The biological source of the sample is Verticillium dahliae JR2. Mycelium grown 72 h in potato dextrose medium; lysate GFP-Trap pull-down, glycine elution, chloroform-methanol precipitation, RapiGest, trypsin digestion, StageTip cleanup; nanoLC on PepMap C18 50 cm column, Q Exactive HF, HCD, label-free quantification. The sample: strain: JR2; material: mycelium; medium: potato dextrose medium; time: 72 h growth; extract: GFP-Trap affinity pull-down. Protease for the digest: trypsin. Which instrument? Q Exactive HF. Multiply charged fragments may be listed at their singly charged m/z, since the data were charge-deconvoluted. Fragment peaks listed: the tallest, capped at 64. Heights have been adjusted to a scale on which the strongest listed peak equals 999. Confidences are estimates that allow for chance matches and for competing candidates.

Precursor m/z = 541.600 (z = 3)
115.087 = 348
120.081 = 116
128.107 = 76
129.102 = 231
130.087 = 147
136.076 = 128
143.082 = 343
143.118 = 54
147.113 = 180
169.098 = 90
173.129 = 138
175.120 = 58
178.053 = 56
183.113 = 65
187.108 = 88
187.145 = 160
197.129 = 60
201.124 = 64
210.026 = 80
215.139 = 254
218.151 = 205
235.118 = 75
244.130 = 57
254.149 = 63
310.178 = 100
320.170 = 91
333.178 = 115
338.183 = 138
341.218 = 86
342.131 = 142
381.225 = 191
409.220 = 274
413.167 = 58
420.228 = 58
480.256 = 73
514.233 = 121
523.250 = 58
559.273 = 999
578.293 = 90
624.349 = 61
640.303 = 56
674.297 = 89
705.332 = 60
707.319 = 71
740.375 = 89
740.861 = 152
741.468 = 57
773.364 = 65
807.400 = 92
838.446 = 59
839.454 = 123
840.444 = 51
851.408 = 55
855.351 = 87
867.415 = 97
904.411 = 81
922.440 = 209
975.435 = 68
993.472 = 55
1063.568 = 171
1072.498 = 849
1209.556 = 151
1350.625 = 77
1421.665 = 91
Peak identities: 147.113 = y1 +K, 218.151 = y2 +A, 333.178 = y3 +D, 559.273 = y5 +PE, 674.297 = y6 +D, 773.364 = y7 +V, 904.411 = y8 +M, 975.435 = y9 +A, 1072.498 = y10 +P, 1209.556 = y11 +H, 705.332 = y13++ +SI, 740.861 = y14++ +A, 143.082 = b2 +AA, 129.102 = y1-H2O, 130.087 = y1-NH3, 201.124 = y2-NH3, 115.087 = a2, 169.098 = int(PA), 235.118 = int(HP), 320.170 = int(SIH-H2O), 338.183 = int(SIH), 342.131 = int(DPE), 409.220 = int(ASIH), 413.167 = int(PEDA), 514.233 = int(PAMVD)
Matches:
1. AAASIHPAMVDPEDAK, 0.99
Modified residues: none
Chemical formula: C69H111N19O24S
Monoisotopic mass: 1621.7770 Da
Share of listed intensity explained: 59%
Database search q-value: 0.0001
Neutral mass: 1621.778 Da
Residues the ladder does not order: S4-I5, P12-E13